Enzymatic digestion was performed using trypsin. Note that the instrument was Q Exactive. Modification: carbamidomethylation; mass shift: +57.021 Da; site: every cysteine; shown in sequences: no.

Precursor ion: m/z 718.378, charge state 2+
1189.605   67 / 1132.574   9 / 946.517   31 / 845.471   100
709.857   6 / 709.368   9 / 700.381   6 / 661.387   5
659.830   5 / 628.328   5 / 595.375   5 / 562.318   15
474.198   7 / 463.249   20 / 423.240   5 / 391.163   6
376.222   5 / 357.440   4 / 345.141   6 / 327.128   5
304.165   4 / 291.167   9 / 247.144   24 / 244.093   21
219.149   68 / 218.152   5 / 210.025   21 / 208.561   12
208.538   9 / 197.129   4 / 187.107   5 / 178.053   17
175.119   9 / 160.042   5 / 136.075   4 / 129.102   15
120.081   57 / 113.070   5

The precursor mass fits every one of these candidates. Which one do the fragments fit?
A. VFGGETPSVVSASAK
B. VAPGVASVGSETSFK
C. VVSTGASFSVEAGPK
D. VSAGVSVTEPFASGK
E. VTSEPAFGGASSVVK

A fits best.

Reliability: 99%
Annotated peaks: 218.152 = y2+ | 376.222 = y4+ | 463.249 = y5+ | 562.318 = y6+ | 661.387 = y7+ | 845.471 = y9+ | 423.240 = y9++ | 946.517 = y10+ | 1132.574 = y12+ | 1189.605 = y13+ | 247.144 = b2+ | 304.165 = b3+ | 129.102 = y1-H2O+ | 659.830 = y14-H2O++ | 219.149 = a2+ | 709.368 = p-H2O++ | 709.857 = p-NH3++ | 187.107 = internal-SV | 244.093 = internal-GGE | 345.141 = internal-GGET | 391.163 = internal-FGGE | 120.081 = immonium F